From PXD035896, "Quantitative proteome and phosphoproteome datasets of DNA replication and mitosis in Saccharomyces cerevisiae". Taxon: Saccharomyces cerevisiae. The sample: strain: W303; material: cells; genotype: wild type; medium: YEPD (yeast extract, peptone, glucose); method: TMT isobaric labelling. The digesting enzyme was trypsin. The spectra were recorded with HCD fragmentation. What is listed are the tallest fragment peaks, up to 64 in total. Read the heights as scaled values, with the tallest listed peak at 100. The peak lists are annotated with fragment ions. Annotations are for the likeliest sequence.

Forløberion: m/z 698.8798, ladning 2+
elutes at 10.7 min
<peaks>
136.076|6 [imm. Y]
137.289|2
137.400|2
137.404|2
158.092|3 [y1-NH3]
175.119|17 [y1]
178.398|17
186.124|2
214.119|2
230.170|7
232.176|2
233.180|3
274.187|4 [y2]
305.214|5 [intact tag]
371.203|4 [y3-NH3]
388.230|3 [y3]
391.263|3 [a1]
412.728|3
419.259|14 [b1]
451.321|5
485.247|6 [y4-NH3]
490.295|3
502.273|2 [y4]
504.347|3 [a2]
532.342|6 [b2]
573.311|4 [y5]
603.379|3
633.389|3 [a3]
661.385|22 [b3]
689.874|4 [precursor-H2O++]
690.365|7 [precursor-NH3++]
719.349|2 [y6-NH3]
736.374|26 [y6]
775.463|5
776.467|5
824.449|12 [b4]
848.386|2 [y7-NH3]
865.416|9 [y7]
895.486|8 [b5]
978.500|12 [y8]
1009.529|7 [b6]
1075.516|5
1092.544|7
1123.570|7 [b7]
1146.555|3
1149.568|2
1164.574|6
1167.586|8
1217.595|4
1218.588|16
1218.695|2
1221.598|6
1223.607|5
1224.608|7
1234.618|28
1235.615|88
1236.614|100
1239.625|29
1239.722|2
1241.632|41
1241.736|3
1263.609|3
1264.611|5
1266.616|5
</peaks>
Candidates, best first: {"(tmtpro)-NIEYANNVR": "high"}
Modified residues: a TMTpro tag on the N-terminus | Precursor mass error: +1.4 ppm | Intensity explained: 31% | Cleavages seen: 8 of 8 | Protein: EH domain-containing and endocytosis protein 1 (EDE1, P34216) | Residues: 865-873 | Precursor neutral mass: 1395.745 Da | Residues whose order the peaks leave open: none